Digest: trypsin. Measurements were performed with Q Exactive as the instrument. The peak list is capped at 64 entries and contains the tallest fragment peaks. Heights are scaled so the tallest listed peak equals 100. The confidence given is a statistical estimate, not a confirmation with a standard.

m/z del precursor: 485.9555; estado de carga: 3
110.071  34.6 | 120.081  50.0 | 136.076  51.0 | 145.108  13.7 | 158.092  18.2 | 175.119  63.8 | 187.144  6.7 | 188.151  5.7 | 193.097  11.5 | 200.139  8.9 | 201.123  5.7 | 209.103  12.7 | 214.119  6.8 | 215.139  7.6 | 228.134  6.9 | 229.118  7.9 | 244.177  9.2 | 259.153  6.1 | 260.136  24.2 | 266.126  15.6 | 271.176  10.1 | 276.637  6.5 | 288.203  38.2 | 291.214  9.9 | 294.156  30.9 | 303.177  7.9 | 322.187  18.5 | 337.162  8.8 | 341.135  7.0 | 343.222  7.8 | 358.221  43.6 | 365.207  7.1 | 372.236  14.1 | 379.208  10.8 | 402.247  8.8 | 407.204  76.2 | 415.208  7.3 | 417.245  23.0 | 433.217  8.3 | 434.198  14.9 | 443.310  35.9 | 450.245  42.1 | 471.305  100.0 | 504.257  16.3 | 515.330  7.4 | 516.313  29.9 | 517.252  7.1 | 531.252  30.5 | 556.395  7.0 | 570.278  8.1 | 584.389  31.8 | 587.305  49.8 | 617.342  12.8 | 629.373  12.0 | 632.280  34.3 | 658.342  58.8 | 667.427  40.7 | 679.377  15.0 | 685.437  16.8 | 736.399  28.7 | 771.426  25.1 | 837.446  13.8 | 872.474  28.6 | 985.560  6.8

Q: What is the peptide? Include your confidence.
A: (itraq4)-VNLLTLAHQFR
Probability correct: 99%

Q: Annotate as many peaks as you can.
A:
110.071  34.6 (imm. H) | 120.081  50.0 (imm. F) | 136.076  51.0 (unassigned) | 145.108  13.7 (intact tag) | 158.092  18.2 (y1-NH3) | 175.119  63.8 (y1) | 187.144  6.7 (int LT-CO) | 188.151  5.7 (unassigned) | 193.097  11.5 (unassigned) | 200.139  8.9 (int NL-CO) | 201.123  5.7 (unassigned) | 209.103  12.7 (int AH) | 214.119  6.8 (unassigned) | 215.139  7.6 (int LT) | 228.134  6.9 (int NL) | 229.118  7.9 (unassigned) | 244.177  9.2 (b1) | 259.153  6.1 (unassigned) | 260.136  24.2 (unassigned) | 266.126  15.6 (int HQ) | 271.176  10.1 (unassigned) | 276.637  6.5 (unassigned) | 288.203  38.2 (unassigned) | 291.214  9.9 (unassigned) | 294.156  30.9 (y4²⁺) | 303.177  7.9 (unassigned) | 322.187  18.5 (y2) | 337.162  8.8 (int AHQ) | 341.135  7.0 (unassigned) | 343.222  7.8 (unassigned) | 358.221  43.6 (b2) | 365.207  7.1 (unassigned) | 372.236  14.1 (unassigned) | 379.208  10.8 (unassigned) | 402.247  8.8 (unassigned) | 407.204  76.2 (unassigned) | 415.208  7.3 (unassigned) | 417.245  23.0 (unassigned) | 433.217  8.3 (y3-NH3) | 434.198  14.9 (unassigned) | 443.310  35.9 (a3) | 450.245  42.1 (y3) | 471.305  100.0 (b3) | 504.257  16.3 (unassigned) | 515.330  7.4 (unassigned) | 516.313  29.9 (unassigned) | 517.252  7.1 (unassigned) | 531.252  30.5 (unassigned) | 556.395  7.0 (a4) | 570.278  8.1 (y4-NH3) | 584.389  31.8 (b4) | 587.305  49.8 (y4) | 617.342  12.8 (unassigned) | 629.373  12.0 (unassigned) | 632.280  34.3 (unassigned) | 658.342  58.8 (y5) | 667.427  40.7 (b5-H2O) | 679.377  15.0 (unassigned) | 685.437  16.8 (b5) | 736.399  28.7 (unassigned) | 771.426  25.1 (y6) | 837.446  13.8 (unassigned) | 872.474  28.6 (y7) | 985.560  6.8 (y8)

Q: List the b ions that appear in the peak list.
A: b1, b2, b3, b4 and b5.